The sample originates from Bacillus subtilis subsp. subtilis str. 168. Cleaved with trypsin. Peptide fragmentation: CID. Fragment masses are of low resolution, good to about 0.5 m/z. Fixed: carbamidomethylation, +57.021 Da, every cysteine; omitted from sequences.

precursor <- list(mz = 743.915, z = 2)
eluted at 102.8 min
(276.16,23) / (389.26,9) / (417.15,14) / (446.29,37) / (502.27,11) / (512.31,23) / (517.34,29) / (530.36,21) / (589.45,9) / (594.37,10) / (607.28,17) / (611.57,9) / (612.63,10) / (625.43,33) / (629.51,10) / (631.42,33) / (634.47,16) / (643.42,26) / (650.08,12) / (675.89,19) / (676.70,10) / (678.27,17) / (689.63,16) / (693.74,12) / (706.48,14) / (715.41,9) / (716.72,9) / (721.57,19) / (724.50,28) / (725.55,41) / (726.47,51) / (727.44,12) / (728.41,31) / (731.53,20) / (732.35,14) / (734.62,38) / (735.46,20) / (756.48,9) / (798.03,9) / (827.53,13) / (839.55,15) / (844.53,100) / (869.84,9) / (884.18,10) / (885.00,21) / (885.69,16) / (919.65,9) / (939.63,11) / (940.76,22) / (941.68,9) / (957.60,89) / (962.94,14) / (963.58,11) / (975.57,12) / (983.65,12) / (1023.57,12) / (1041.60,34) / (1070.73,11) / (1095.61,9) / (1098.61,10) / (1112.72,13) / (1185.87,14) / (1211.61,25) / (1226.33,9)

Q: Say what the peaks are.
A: y2 (276.16); y3 (389.26); y4 (446.29); y5 (517.34); y6 (631.42); y8 (844.53); y9 (957.60); y10 (1070.73); y12++ (650.08); b4 (417.15); b5 (530.36); b6 (643.42); b10 (1041.60); b11 (1098.61); b12 (1211.61); y7-NH3 (728.41); b5-H2O (512.31); b6-H2O (625.43); b7-H2O (724.50); b8-NH3 (839.55); b10-H2O (1023.57); a5 (502.27); prec-H2O++ (734.62)

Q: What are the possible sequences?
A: STIDILVNNAGITR 0.99

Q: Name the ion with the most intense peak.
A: That's y8 at m/z 844.53, in other words the last 8 residues (VNNAGITR), charge 1+.

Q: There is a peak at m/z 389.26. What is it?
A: m/z 389.26 represents y3, namely the last 3 residues (ITR), charge 1+.